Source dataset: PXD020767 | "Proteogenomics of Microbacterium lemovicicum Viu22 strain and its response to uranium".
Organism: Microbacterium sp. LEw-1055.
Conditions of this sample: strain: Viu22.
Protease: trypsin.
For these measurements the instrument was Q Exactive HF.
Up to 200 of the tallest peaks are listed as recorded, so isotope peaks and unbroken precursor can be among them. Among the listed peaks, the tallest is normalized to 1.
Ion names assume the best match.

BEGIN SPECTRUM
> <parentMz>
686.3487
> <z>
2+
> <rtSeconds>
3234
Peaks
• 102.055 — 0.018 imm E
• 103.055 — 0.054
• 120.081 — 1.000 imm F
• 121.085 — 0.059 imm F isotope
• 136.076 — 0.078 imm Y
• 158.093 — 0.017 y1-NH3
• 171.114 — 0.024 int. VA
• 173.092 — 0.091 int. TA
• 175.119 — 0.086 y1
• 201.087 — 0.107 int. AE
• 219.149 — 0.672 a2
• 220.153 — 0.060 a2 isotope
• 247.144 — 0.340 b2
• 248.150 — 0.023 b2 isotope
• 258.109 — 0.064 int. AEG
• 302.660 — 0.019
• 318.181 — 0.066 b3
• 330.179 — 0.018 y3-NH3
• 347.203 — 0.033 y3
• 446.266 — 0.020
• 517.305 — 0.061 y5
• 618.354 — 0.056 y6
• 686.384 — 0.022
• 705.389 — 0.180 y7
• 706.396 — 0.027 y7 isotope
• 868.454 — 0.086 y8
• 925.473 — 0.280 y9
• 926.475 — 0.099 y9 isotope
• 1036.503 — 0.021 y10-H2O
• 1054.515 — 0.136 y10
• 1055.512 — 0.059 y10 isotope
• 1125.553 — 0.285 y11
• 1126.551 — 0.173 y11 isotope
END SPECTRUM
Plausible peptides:
1) FVAEGYSTAVTAR	0.99
Mods: none
Formula: C61H94N16O20
Calculated mass: 1370.6830 Da
Error: -0.1 ppm
Explained intensity: 97%
Bonds covered: 9 of 12
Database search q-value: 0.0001
Neutral mass: 1370.683 Da
Residues whose order the peaks leave open: F1-V2, A9-V10, T11-A12